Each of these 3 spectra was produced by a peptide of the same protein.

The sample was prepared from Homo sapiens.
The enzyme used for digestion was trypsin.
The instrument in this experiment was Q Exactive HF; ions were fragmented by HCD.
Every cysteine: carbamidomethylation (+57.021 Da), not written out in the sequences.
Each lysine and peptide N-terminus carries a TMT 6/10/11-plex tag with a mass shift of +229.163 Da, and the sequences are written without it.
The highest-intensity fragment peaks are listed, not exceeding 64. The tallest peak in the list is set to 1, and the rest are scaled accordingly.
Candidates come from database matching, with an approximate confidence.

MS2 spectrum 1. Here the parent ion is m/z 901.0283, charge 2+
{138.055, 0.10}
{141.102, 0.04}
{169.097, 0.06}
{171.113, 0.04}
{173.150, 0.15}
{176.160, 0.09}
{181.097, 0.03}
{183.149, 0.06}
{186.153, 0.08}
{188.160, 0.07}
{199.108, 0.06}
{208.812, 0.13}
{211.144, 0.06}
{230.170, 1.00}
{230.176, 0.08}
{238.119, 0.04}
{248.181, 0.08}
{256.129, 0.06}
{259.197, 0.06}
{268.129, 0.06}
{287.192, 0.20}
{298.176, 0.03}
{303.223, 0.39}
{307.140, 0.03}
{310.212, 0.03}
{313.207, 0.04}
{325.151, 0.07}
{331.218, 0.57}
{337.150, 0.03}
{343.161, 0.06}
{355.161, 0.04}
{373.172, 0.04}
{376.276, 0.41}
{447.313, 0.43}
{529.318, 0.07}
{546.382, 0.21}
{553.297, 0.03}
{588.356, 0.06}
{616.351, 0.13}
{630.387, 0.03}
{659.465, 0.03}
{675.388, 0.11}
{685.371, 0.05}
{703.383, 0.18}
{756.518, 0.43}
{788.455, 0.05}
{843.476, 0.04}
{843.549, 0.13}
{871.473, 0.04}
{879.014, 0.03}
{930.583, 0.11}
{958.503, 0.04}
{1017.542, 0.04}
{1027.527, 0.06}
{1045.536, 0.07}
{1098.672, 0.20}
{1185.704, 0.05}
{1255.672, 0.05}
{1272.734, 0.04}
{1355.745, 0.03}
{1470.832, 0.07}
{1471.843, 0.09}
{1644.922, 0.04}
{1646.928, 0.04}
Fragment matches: [(376.276, "y1 +K"), (447.313, "y2 +A"), (546.382, "y3 +V"), (659.465, "y4 +L"), (756.518, "y5 +P"), (843.549, "y6 +S"), (930.583, "y7 +S"), (1098.672, "y9 +PA"), (1185.704, "y10 +S"), (1272.734, "y11 +S"), (1470.832, "y13 +PT"), (331.218, "b1 +T"), (529.318, "b3 +PT"), (616.351, "b4 +S"), (703.383, "b5 +S"), (871.473, "b7 +PA"), (958.503, "b8 +S"), (1045.536, "b9 +S"), (1255.672, "b11 +PL"), (685.371, "b5-H2O"), (1027.527, "b9-H2O"), (303.223, "a1"), (588.356, "a4"), (675.388, "a5"), (843.476, "a7"), (1017.542, "a9"), (141.102, "PA-CO internal"), (169.097, "PA internal"), (171.113, "VA internal"), (181.097, "PT-H2O internal"), (183.149, "PL-CO internal"), (199.108, "PT internal"), (211.144, "PL internal"), (238.119, "SPA-H2O internal"), (256.129, "SPA internal"), (298.176, "SPL internal"), (310.212, "PLV internal"), (343.161, "SSPA internal"), (373.172, "PTSS internal"), (553.297, "PASSPL internal"), (230.170, "intact tag"), (1471.843, "y13 13C")]
Rank 1: TPTSSPASSPLVAK - 0.99

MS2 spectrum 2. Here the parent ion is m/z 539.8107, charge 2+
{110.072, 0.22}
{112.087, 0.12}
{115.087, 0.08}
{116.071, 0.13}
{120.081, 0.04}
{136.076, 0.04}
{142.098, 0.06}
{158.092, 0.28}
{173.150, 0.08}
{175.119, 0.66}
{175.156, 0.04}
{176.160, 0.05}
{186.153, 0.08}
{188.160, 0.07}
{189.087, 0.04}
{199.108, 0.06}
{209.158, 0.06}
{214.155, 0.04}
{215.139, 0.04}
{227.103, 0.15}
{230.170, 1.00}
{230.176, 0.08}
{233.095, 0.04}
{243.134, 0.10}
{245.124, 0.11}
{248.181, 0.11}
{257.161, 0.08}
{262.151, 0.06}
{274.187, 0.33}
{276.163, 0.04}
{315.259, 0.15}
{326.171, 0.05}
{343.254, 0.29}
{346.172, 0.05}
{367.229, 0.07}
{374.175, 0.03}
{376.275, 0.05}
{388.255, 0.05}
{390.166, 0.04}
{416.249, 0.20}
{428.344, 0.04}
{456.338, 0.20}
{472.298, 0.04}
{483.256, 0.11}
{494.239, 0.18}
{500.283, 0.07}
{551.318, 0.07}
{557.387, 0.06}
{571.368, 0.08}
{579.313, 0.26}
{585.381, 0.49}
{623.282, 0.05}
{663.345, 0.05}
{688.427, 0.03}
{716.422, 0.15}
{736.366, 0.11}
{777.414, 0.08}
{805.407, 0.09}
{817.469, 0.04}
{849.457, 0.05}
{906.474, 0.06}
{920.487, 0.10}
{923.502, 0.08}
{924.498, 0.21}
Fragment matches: [(175.119, "y1 +R"), (262.151, "y2 +S"), (494.239, "y4 +MT"), (623.282, "y5 +E"), (736.366, "y6 +L"), (343.254, "b1 +L"), (456.338, "b2 +L"), (585.381, "b3 +E"), (716.422, "b4 +M"), (817.469, "b5 +T"), (158.092, "y1-NH3"), (245.124, "y2-NH3"), (346.172, "y3-NH3"), (315.259, "a1"), (428.344, "a2"), (557.387, "a3"), (688.427, "a4"), (374.175, "LEM internal"), (112.087, "imm. R-NH3"), (230.170, "intact tag")]
Rank 1: LLEMTSR - 0.99

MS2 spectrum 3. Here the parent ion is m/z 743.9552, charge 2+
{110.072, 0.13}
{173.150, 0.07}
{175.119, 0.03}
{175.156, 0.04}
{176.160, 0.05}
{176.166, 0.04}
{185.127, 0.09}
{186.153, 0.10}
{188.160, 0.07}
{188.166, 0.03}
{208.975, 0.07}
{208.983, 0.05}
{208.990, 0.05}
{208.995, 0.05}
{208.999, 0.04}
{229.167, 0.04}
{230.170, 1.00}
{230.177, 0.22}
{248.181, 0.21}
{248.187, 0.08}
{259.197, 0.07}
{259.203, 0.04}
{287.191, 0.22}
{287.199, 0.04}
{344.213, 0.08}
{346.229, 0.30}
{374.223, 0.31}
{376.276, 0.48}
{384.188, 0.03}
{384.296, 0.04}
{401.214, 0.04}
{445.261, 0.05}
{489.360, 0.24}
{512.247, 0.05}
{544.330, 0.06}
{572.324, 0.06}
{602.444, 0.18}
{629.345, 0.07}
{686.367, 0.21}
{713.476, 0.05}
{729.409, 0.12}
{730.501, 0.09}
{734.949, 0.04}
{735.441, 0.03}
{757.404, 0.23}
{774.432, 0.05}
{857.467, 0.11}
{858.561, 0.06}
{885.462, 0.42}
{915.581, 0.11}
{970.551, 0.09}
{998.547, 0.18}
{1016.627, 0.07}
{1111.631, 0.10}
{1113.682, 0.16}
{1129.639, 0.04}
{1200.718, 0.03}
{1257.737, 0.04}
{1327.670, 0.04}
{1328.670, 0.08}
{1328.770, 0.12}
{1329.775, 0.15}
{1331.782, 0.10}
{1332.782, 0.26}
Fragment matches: [(376.276, "y1 +K"), (489.360, "y2 +L"), (602.444, "y3 +L"), (730.501, "y4 +Q"), (858.561, "y6 +GA"), (915.581, "y7 +G"), (1016.627, "y8 +T"), (1113.682, "y9 +P"), (1200.718, "y10 +S"), (287.191, "b1 +G"), (374.223, "b2 +S"), (572.324, "b4 +PT"), (629.345, "b5 +G"), (686.367, "b6 +G"), (757.404, "b7 +A"), (885.462, "b8 +Q"), (998.547, "b9 +L"), (1111.631, "b10 +L"), (713.476, "y4-NH3"), (259.197, "a1"), (346.229, "a2"), (544.330, "a4"), (729.409, "a7"), (857.467, "a8"), (970.551, "a9"), (734.949, "p-H2O^2"), (735.441, "p-NH3^2"), (384.188, "PTGGA internal"), (512.247, "PTGGAQ internal"), (230.170, "intact tag")]
Rank 1: GSPTGGAQLLK - 0.99

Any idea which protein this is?
Ribosomal RNA processing protein 1 homolog B (RRP1B, Q14684).

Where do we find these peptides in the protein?
LLEMTSR (307-313), GSPTGGAQLLK (512-522), TPTSSPASSPLVAK (728-741).

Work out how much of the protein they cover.
Sequence coverage is 4% (32 of 758 residues).